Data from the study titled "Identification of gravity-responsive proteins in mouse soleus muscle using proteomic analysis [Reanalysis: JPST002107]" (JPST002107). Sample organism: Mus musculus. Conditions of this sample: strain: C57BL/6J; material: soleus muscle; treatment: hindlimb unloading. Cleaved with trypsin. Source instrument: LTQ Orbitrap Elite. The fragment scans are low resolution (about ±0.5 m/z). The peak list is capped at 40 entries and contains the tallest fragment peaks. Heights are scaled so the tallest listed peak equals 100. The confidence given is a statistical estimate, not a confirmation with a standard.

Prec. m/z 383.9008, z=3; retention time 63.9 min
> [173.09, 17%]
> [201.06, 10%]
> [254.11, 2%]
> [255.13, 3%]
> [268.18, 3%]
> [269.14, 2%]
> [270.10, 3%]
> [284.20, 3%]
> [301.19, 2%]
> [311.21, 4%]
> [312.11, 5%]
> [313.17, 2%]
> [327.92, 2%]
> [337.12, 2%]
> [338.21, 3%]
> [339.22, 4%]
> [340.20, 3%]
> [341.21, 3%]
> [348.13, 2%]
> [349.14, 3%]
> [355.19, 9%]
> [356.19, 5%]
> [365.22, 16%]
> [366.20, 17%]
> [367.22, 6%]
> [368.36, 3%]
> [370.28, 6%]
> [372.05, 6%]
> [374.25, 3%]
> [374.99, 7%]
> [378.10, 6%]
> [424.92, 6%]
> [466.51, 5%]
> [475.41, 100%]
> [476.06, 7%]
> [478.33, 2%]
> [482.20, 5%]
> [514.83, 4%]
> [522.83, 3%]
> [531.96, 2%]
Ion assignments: y3 +FAK (365.22), y4 +L (478.33), y8++ (475.41), y9+++ +L (355.19), b2 +SL (201.06), a2 (173.09)
Possible identities: {"SLTLKELFAK": "confident"}
Bonds covered: 4 of 9; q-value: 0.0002; Observed mass: 1148.681 Da